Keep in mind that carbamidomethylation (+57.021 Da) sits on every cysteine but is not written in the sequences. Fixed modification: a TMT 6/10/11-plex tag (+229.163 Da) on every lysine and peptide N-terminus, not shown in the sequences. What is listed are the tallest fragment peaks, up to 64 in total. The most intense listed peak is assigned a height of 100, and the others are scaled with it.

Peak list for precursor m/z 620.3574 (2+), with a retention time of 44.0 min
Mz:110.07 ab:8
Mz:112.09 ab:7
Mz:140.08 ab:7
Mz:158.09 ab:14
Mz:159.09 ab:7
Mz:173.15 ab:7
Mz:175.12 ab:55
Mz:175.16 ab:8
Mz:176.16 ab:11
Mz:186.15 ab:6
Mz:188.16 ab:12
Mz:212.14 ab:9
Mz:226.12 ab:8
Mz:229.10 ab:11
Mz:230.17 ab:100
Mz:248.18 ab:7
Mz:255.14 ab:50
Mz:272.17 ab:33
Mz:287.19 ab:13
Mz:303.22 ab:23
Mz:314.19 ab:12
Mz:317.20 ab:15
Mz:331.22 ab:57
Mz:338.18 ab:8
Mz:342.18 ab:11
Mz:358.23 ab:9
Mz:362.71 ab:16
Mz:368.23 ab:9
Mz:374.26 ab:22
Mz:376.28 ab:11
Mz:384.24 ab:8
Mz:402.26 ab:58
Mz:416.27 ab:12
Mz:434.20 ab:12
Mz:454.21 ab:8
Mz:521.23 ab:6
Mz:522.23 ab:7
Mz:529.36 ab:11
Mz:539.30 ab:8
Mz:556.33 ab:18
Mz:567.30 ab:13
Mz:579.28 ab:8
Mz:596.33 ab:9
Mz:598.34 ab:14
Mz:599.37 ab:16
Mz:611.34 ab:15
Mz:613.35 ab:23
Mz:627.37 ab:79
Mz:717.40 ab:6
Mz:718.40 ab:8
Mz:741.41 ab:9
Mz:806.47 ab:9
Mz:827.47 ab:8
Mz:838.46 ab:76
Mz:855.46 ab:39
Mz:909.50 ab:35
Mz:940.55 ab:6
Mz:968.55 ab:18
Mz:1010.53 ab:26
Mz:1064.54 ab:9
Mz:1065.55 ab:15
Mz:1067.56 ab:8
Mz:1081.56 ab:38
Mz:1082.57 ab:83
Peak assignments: 175.12 (y1), 272.17 (y2), 613.35 (y5), 741.41 (y7), 838.46 (y8), 909.50 (y9), 331.22 (b1), 402.26 (b2), 556.33 (b4), 627.37 (b5), 855.46 (b7), 968.55 (b8), 158.09 (y1-NH3), 255.14 (y2-NH3), 368.23 (y3-NH3), 596.33 (y5-NH3), 384.24 (b2-H2O), 303.22 (a1), 374.26 (a2), 599.37 (a5), 827.47 (a7), 940.55 (a8), 226.12 (internal APG), 229.10 (internal PM), 342.18 (internal PML), 454.21 (internal PGAPM), 567.30 (internal PGAPML), 112.09 (imm R-NH3), 230.17 (whole tag)
Sequence: TAPGAPMLPR (prob. 99%)
Elemental formula: C52[13C]4H95N14[15N]O14S | Monoisotopic mass: 1238.7008 Da | Protein match: Spliceosome associated factor 3, U4/U6 recycling protein (Sart3, Q9JLI8) | Protein's organism: Mus musculus | Neutral mass: 1238.700 Da | Residues the ladder does not order: P6-M7

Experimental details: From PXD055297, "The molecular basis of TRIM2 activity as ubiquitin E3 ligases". Species in the dataset: Homo sapiens and Mus musculus. The sample: method: TMT isobaric labelling, high pH reversed-phase fractionation, nanoLC-MS/MS DDA; fraction: fraction 10. Proteins were digested with trypsin. Fragmentation mode: HCD.